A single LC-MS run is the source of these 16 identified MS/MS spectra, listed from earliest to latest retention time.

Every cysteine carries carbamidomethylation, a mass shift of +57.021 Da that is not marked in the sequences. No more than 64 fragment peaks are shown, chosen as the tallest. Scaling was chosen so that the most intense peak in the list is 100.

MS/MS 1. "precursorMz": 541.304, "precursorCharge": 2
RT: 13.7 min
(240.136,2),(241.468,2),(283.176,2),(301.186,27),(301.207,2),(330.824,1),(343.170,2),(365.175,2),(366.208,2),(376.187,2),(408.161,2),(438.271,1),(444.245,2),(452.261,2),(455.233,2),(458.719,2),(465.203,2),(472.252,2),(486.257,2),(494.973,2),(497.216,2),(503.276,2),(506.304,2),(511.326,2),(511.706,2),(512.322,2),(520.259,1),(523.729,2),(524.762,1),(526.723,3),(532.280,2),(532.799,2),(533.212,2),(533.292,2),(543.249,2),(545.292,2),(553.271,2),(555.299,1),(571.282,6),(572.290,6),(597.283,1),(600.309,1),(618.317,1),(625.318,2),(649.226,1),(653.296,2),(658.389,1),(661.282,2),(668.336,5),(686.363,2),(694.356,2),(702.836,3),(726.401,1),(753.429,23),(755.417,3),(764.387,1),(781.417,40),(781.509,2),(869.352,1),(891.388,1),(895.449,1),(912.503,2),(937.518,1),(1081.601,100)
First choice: RGEVEPIPGK (strong)
Mods: none | Monoisotopic mass: 1080.5928 Da | Intensity explained: 68% | Backbone bonds with an ion: 4 of 9
Assigned peaks: 283.176 is y3-H2O, 301.186 is y3, 343.170 is b3, 511.326 is y5, 553.271 is b5-H2O, 571.282 is b5, 668.336 is b6, 753.429 is a7, 764.387 is b7-NH3, 781.417 is b7, 1081.601 is precursor

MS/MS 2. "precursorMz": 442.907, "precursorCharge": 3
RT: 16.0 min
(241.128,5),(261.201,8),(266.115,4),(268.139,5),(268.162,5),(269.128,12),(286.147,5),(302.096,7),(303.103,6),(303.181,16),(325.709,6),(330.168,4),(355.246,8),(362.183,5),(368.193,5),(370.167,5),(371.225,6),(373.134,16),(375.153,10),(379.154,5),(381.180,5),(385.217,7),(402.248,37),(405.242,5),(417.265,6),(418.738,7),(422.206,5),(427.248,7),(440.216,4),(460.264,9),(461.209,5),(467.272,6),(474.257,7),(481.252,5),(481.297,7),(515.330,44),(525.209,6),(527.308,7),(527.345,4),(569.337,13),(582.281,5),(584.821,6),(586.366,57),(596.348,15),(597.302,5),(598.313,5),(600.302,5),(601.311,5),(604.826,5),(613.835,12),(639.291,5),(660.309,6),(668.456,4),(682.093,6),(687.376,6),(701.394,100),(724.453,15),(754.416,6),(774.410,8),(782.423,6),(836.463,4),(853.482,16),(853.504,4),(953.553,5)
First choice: TGDTVEGPIRGPK (strong)
Mods: none | Monoisotopic mass: 1325.6939 Da | Intensity explained: 14% | Backbone bonds with an ion: 5 of 12
Assigned peaks: 325.709 is y6-NH3 2+, 375.153 is b4, 418.738 is y8-NH3 2+, 427.248 is y8 2+, 527.308 is y10 2+, 582.281 is b12-NH3 2+, 584.821 is y11 2+, 604.826 is y12-NH3 2+, 724.453 is y7, 836.463 is y8-NH3, 853.482 is y8

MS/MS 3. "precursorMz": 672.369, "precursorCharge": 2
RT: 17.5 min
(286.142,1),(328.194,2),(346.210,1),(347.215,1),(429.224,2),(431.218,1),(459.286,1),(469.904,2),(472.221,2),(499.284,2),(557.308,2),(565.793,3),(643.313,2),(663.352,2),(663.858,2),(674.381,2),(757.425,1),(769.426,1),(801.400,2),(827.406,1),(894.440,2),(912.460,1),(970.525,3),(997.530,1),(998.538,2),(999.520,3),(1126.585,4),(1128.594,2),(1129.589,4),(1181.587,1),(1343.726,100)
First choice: TLDEARAQLQAK (strong)
Mods: none | Monoisotopic mass: 1342.7205 Da | Intensity explained: 78% | Backbone bonds with an ion: 4 of 11
Assigned peaks: 346.210 is y3, 459.286 is y4, 499.284 is y9-NH3 2+, 663.352 is precursor-H2O 2+, 663.858 is precursor-NH3 2+, 970.525 is a9, 997.530 is y9-NH3, 998.538 is b9, 1126.585 is b10, 1129.589 is y10, 1343.726 is precursor

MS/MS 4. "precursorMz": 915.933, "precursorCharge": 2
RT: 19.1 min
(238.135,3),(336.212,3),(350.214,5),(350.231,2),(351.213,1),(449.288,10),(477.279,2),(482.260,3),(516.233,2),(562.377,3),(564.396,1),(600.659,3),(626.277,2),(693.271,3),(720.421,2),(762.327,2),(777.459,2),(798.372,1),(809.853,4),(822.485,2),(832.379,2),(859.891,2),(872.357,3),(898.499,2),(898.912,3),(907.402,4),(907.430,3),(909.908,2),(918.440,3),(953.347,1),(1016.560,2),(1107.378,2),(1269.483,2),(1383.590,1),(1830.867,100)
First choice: IVHVIGTTGCSAEDDEK (strong)
Mods: only the fixed ones | Monoisotopic mass: 1829.8465 Da | Intensity explained: 16% | Backbone bonds with an ion: 5 of 16
Assigned peaks: 350.214 is b3, 449.288 is b4, 562.377 is b5, 809.853 is y15 2+, 907.430 is precursor-NH3 2+, 953.347 is y8, 1269.483 is y12

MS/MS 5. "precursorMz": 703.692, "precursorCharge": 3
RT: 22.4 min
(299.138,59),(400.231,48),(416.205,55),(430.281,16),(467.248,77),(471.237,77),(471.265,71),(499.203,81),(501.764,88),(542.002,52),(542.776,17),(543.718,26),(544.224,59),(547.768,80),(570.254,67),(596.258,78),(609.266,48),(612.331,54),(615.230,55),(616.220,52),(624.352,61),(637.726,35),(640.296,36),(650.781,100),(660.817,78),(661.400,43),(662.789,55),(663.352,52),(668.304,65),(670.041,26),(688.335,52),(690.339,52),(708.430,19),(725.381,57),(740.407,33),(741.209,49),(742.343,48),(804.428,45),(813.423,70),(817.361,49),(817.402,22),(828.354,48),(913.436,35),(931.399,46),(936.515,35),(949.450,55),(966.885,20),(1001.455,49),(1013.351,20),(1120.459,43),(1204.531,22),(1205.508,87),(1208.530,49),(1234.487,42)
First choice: DTGQAATTAPSTAPVATPAPQR (strong)
Mods: none | Monoisotopic mass: 2108.0498 Da | Intensity explained: 10% | Backbone bonds with an ion: 6 of 21
Assigned peaks: 400.231 is y3, 471.265 is y4, 740.407 is y7, 817.361 is b9, 936.515 is y9, 1001.455 is b11

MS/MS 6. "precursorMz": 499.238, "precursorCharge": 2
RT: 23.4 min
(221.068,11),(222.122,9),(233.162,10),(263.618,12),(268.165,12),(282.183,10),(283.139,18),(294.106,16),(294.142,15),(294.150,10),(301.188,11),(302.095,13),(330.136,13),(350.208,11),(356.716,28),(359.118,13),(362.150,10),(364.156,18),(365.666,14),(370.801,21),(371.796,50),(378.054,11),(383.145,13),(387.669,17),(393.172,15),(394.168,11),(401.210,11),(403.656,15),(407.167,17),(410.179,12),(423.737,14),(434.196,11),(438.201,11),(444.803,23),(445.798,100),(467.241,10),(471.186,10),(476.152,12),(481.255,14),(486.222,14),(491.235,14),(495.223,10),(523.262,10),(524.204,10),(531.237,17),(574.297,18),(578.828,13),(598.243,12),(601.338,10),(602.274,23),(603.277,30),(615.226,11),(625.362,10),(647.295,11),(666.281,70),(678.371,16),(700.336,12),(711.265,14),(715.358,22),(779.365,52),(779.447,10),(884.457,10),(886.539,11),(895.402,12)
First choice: AFIAADDM(+15.99)K (strong)
Mods: oxidation on M8 | Monoisotopic mass: 996.4586 Da | Intensity explained: 20% | Backbone bonds with an ion: 4 of 8
Assigned peaks: 294.150 is y2, 467.241 is precursor-CH4SO 2+, 524.204 is y4, 531.237 is y5-CH4SO, 602.274 is y6-CH4SO, 666.281 is y6, 715.358 is y7-CH4SO, 779.365 is y7

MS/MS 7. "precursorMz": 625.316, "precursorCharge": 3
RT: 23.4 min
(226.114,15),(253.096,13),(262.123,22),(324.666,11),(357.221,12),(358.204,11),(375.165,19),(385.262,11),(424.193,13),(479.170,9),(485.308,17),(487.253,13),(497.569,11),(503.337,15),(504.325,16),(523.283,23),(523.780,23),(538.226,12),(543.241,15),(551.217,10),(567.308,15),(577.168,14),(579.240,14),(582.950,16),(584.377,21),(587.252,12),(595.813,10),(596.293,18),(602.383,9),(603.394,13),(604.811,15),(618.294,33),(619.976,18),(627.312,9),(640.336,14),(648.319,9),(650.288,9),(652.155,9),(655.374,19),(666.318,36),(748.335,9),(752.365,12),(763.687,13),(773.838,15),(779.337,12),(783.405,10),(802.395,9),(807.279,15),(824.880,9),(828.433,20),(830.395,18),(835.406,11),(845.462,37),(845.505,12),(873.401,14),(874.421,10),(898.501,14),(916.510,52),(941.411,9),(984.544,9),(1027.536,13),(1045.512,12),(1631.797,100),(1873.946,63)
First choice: KNPYYYEADQVKIDK (strong)
Mods: none | Monoisotopic mass: 1872.9258 Da | Intensity explained: 42% | Backbone bonds with an ion: 6 of 14
Assigned peaks: 324.666 is b5-H2O 2+, 358.204 is y3-NH3, 375.165 is int(NPY), 485.308 is y4-H2O, 523.283 is y9 2+, 538.226 is int(NPYY), 584.377 is y5-H2O, 587.252 is int(PYYY), 595.813 is y10-H2O 2+, 596.293 is y10-NH3 2+, 602.383 is y5, 604.811 is y10 2+, 648.319 is b5-H2O, 666.318 is b5, 828.433 is y7-NH3, 845.462 is y7, 898.501 is y8-H2O, 916.510 is y8, 941.411 is b7-NH3, 1027.536 is y9-H2O, 1631.797 is y13

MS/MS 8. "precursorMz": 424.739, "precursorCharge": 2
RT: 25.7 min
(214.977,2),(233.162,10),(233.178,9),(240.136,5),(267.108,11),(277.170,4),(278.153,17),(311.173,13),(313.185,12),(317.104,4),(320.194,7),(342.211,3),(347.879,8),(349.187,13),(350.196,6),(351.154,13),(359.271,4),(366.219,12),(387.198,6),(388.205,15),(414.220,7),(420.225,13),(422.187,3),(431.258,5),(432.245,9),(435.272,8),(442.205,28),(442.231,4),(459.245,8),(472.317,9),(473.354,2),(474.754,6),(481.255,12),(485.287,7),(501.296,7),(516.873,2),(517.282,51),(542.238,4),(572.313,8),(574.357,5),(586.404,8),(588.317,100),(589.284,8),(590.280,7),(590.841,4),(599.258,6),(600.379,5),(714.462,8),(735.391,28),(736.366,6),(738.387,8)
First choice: IFAPAAMK (very strong)
Mods: none | Monoisotopic mass: 847.4626 Da | Intensity explained: 44% | Backbone bonds with an ion: 6 of 7
Assigned peaks: 233.162 is a2, 240.136 is int(APA), 278.153 is y2, 311.173 is int(APAA), 349.187 is y3, 420.225 is y4, 517.282 is y5, 588.317 is y6, 735.391 is y7

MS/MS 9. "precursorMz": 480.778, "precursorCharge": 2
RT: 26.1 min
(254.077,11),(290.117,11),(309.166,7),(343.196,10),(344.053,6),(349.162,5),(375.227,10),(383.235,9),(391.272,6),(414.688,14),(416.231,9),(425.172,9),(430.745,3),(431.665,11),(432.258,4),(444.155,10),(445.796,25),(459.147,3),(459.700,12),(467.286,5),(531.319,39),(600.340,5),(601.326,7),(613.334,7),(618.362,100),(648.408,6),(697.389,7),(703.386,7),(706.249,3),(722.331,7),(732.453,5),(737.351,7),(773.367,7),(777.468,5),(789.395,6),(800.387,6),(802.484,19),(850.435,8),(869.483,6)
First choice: TGALSVGSLR (strong)
Mods: none | Monoisotopic mass: 959.5400 Da | Intensity explained: 42% | Backbone bonds with an ion: 4 of 9
Assigned peaks: 343.196 is b4, 432.258 is y4, 531.319 is y5, 600.340 is y6-H2O, 601.326 is y6-NH3, 618.362 is y6, 802.484 is y8

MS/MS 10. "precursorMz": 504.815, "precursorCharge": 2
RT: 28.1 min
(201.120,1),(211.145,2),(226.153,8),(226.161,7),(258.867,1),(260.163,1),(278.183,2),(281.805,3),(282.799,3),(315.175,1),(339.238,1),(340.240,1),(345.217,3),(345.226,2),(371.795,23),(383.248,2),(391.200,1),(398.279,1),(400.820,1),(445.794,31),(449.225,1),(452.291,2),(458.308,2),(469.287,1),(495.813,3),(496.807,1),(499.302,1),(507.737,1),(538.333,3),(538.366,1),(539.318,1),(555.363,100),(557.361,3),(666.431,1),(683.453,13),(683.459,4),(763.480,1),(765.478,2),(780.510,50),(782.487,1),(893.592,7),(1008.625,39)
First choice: DLPKPLIGR (very strong)
Mods: none | Monoisotopic mass: 1007.6128 Da | Intensity explained: 68% | Backbone bonds with an ion: 6 of 8
Assigned peaks: 201.120 is a2, 211.145 is int(LP), 226.153 is int(PK), 278.183 is y5 2+, 339.238 is int(LPK), 345.226 is y3, 458.308 is y4, 495.813 is precursor-H2O 2+, 538.333 is y5-NH3, 555.363 is y5, 666.431 is y6-NH3, 683.459 is y6, 763.480 is y7-NH3, 780.510 is y7, 893.592 is y8, 1008.625 is precursor

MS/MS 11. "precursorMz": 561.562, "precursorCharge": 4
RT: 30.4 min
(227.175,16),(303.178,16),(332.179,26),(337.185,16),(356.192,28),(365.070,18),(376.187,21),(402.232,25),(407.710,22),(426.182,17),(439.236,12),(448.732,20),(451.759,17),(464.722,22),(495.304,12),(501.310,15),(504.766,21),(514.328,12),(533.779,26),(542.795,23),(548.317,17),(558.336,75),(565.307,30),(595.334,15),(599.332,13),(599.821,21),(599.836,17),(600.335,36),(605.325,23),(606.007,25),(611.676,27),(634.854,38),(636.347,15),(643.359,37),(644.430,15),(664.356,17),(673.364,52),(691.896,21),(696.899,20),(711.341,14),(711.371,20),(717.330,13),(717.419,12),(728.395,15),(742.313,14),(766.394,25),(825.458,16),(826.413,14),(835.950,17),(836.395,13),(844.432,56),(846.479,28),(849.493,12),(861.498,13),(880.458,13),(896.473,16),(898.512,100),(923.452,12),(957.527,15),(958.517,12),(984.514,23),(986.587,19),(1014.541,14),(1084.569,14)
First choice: EAPIHLSNLAIADPKDGKPTR (strong)
Mods: none | Monoisotopic mass: 2242.2070 Da | Intensity explained: 44% | Backbone bonds with an ion: 9 of 20
Assigned peaks: 337.185 is y6 2+, 356.192 is y3-NH3, 501.310 is y4, 533.779 is y10-H2O 2+, 542.795 is y10 2+, 548.317 is int(PIHLS), 558.336 is y5, 599.332 is y11 2+, 599.836 is y11 2+ iso1, 611.676 is y17 3+, 634.854 is y12 2+, 643.359 is b6-H2O, 664.356 is b13-H2O 2+, 673.364 is y6, 844.432 is b8-H2O, 898.512 is y8, 957.527 is b9-H2O, 958.517 is b9-NH3, 984.514 is b19 2+, 1084.569 is y10

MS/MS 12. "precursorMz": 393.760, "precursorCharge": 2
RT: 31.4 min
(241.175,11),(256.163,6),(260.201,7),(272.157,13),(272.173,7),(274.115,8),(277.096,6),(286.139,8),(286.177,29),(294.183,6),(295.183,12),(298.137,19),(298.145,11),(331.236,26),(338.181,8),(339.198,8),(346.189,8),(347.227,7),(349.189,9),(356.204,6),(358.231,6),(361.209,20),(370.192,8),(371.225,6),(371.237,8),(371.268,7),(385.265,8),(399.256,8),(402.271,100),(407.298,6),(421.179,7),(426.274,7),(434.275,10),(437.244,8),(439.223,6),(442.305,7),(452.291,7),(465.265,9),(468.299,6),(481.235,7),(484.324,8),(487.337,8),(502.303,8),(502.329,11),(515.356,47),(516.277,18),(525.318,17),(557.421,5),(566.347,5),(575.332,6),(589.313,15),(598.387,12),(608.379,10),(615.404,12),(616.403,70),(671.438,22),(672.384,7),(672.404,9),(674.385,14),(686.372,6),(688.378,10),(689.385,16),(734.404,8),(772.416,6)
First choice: GITIAALK (very strong)
Mods: none | Monoisotopic mass: 785.5011 Da | Intensity explained: 38% | Backbone bonds with an ion: 5 of 7
Assigned peaks: 256.163 is int(IAA), 260.201 is y2, 272.157 is b3, 286.177 is int(TIA), 331.236 is y3, 402.271 is y4, 515.356 is y5, 598.387 is y6-H2O, 616.403 is y6

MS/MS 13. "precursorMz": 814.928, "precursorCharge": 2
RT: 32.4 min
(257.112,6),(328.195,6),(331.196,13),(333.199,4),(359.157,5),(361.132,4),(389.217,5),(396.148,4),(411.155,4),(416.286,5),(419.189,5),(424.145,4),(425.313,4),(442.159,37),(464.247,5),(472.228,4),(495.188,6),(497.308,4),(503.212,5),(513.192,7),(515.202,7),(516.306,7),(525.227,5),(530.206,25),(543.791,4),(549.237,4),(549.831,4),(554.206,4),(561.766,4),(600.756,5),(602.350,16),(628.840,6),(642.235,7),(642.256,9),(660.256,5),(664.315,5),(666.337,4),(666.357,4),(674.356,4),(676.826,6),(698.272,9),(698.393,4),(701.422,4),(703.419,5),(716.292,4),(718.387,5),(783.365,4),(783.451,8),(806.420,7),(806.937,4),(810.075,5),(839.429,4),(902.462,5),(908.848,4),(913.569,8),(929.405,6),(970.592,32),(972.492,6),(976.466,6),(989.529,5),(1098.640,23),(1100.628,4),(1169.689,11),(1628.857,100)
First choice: ETDGGAQGVLVTAVSPK (strong)
Mods: none | Monoisotopic mass: 1627.8417 Da | Intensity explained: 52% | Backbone bonds with an ion: 7 of 16
Assigned peaks: 331.196 is y3, 442.159 is b5-H2O, 513.192 is b6-H2O, 549.831 is y11 2+, 602.350 is y6, 642.235 is b7-NH3, 698.272 is b8-H2O, 701.422 is y7, 716.292 is b8, 806.420 is precursor-NH3 2+, 913.569 is y9, 970.592 is y10, 1098.640 is y11, 1169.689 is y12, 1628.857 is precursor

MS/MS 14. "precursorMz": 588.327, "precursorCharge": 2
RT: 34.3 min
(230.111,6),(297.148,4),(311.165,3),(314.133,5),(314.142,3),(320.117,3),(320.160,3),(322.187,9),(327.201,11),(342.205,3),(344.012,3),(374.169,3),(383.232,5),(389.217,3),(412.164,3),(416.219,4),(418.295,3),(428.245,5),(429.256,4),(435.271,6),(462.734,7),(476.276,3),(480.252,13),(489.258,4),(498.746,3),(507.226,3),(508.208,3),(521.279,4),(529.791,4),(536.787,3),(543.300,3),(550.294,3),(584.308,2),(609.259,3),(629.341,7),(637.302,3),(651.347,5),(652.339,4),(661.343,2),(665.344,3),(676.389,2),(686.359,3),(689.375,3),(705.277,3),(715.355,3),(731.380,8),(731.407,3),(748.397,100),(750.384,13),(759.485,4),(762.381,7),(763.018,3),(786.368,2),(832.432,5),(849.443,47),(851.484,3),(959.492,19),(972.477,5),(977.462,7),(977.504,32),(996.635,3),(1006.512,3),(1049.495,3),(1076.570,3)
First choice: VVQTPTDIFR (very strong)
Mods: none | Monoisotopic mass: 1174.6346 Da | Intensity explained: 62% | Backbone bonds with an ion: 8 of 9
Assigned peaks: 230.111 is int(QT), 314.133 is int(PTD), 322.187 is y2, 327.201 is b3, 416.219 is y7-H2O 2+, 428.245 is b4, 435.271 is y3, 480.252 is y8-H2O 2+, 489.258 is y8 2+, 529.791 is y9-H2O 2+, 550.294 is y4, 651.347 is y5, 731.380 is y6-NH3, 748.397 is y6, 849.443 is y7, 959.492 is y8-H2O, 977.504 is y8, 1076.570 is y9

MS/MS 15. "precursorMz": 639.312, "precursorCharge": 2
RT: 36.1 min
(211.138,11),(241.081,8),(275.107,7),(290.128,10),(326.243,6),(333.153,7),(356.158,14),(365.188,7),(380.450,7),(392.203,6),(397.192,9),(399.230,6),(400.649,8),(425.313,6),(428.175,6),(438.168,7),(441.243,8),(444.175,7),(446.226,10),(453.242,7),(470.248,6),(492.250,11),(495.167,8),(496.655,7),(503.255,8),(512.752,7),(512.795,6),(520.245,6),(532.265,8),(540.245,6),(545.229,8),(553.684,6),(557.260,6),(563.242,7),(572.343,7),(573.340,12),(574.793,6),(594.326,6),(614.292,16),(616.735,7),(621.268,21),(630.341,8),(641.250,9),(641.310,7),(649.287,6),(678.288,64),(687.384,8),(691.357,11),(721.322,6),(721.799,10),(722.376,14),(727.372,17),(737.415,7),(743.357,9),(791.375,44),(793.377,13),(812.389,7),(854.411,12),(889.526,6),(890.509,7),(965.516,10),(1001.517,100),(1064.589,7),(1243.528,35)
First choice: EFPILGPDSM(+15.99)R (very strong)
Mods: oxidation on M10 | Monoisotopic mass: 1276.6122 Da | Intensity explained: 39% | Backbone bonds with an ion: 5 of 10
Assigned peaks: 356.158 is b3-H2O, 492.250 is y9-H2O 2+, 574.793 is y10 2+, 614.292 is y6-CH4SO, 621.268 is y5, 678.288 is y6, 727.372 is y7-CH4SO, 791.375 is y7, 1001.517 is y9

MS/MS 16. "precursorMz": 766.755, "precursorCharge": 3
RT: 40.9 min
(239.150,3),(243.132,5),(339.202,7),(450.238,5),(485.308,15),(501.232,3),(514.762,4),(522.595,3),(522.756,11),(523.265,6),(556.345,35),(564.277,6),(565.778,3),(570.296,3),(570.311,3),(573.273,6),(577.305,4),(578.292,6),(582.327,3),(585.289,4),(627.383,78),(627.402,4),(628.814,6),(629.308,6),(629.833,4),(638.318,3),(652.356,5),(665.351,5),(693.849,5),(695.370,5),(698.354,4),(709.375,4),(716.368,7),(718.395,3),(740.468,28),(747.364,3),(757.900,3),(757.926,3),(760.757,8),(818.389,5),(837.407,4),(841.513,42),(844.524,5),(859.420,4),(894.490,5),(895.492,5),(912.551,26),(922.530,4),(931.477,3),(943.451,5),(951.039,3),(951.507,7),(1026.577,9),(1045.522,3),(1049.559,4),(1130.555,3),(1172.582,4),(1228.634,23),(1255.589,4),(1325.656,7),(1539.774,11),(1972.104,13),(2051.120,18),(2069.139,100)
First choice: GATPAIQDRDFTIATIAAPAGLK (very strong)
Mods: none | Monoisotopic mass: 2297.2379 Da | Intensity explained: 61% | Backbone bonds with an ion: 11 of 22
Assigned peaks: 339.202 is int(PAGL), 485.308 is y5, 556.345 is y6, 627.383 is y7, 693.849 is b13 2+, 740.468 is y8, 760.757 is precursor-H2O 3+, 841.513 is y9, 894.490 is y17 2+, 912.551 is y10, 951.039 is y18 2+, 1172.582 is b11, 1972.104 is y19, 2051.120 is y20-H2O, 2069.139 is y20

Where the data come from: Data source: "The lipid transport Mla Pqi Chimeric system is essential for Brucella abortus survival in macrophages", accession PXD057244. Species sampled: Brucella abortus. Cells lysed with DDM buffer and sonicated; avidin blocking; MpcA-StrepTag affinity purification on MagStrep XT beads; FASP tryptic digestion; LC-MS/MS on a timsTOF Pro. Experimental condition: material: cell lysate; extract: Strep-tag affinity pull-down of MpcA (MagStrep XT beads). Cleaved with trypsin. Note that the instrument was timsTOF Pro.